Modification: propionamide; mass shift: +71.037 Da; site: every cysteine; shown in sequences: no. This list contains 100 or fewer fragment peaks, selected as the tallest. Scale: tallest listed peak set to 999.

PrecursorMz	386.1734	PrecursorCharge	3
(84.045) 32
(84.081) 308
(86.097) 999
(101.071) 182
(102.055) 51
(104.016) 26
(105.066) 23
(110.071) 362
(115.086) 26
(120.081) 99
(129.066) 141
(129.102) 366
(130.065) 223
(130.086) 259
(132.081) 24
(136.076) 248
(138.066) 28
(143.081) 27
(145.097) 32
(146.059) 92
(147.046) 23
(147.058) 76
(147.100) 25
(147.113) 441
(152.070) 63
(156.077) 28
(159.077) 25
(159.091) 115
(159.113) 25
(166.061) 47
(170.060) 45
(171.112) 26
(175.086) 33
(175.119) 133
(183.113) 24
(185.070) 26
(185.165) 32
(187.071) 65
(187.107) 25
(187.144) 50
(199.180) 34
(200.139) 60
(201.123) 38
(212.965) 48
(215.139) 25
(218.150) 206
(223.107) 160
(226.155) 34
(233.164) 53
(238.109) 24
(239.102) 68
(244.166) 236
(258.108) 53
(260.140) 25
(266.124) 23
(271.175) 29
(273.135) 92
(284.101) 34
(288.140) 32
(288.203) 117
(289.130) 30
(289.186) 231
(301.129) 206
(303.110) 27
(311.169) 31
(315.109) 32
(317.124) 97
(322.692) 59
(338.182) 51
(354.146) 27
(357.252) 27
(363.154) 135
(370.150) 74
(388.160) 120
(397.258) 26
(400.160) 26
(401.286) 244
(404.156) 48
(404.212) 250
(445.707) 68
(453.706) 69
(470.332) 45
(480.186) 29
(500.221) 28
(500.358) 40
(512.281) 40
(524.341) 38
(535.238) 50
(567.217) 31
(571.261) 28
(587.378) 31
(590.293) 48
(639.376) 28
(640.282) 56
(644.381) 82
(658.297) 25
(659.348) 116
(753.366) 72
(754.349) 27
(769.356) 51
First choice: SYH(ox)YWDAAK (40%); or SYHYW(ox)DAAK (20%)
The doubt is over which residue is modified.
Neutral mass: 1155.498 Da
Peak annotations for the first candidate:
147.113 y1
218.150 y2
289.186 y3
145.097 y3++
404.212 y4
590.293 y5
453.706 y7++
535.238 y8++
404.156 b3
567.217 b4
129.102 y1-H2O
130.086 y1-NH3
200.139 y2-H2O
201.123 y2-NH3
271.175 y3-H2O
223.107 a2
258.108 DAA internal
480.186 YH(ox)Y internal
84.081 imm. K-NH3
110.071 imm. H
136.076 imm. Y
159.091 imm. W

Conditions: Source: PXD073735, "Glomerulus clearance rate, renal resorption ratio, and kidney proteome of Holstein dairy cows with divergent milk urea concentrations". The specimen is from Bos taurus. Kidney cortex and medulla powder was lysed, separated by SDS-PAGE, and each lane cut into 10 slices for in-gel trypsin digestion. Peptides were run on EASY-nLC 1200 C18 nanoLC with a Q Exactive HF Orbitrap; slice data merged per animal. Experimental condition: strain: German Holstein; material: kidney cortex and medulla; medium: total mixed ration, 15% crude protein. Proteolysis: trypsin. Run on Q Exactive HF.